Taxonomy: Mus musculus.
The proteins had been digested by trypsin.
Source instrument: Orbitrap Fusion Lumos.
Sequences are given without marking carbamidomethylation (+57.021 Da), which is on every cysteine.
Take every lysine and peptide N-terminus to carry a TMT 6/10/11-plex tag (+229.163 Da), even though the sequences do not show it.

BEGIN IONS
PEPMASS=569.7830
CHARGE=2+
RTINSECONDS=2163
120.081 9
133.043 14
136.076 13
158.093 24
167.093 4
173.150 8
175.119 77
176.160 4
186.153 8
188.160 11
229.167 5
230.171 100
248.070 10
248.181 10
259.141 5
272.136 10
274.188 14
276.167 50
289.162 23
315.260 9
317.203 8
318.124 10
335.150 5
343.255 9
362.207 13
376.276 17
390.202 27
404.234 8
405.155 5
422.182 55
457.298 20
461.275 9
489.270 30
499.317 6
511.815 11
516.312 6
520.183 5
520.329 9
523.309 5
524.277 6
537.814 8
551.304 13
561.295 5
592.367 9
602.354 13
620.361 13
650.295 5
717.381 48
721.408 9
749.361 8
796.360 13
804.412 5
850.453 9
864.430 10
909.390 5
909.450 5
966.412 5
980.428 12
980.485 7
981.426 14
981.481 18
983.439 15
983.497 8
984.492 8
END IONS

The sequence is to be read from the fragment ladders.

With a charge of 2+, the precursor at m/z 569.7830 amounts to 1137.551 Da as a neutral molecule.

The y ladder begins at 19.018 (water plus a proton) and is read from the C-terminus:
y1 175.119: +156.101 = R
y2 335.150: +160.031 = C(+57.02)
y3 422.182: +87.032 = S
y5 650.295: +228.113 = a gap that may be D + L/I, or E + V, or M + P (this step gives no order)
y6 749.361: +99.066 = V
Intact peptide (MH+) less the final y ion: 389.20 = C(+57.02) with the terminal +229.16

b series | from N-terminus | start H+ (1.007):
b1 390.202: +389.195 = C(+57.02) with the terminal +229.16
b2 489.270: +99.068 = V
b3 602.354: +113.084 = L/I
b4 717.381: +115.027 = D
b5 804.412: +87.031 = S
Taking water and the last b ion from MH+ leaves 316.14 = a gap that may be C(+57.02) + R (this step gives no order)

The peptide comes out as CVLDSCR, calculated mass 1137.547 Da. These steps cannot tell L from I.

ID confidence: very high
Peaks accounted for: 133.043 [immonium C(cam)], 158.093 [y1-NH3], 175.119 [y1], 230.171 [intact tag], 318.124 [y2-NH3], 335.150 [y2], 362.207 [a1], 390.202 [b1], 405.155 [y3-NH3], 422.182 [y3], 461.275 [a2], 489.270 [b2], 520.183 [y4-NH3], 602.354 [b3], 650.295 [y5], 717.381 [b4], 749.361 [y6], 804.412 [b5]
Apparently also in the isolation window: INYTENR, charge 2, m/z 569.81; its peaks: 289.162 [y2], 457.298 [b2], 620.361 [b3], 721.408 [b4], 796.360 [y6], 850.453 [b5]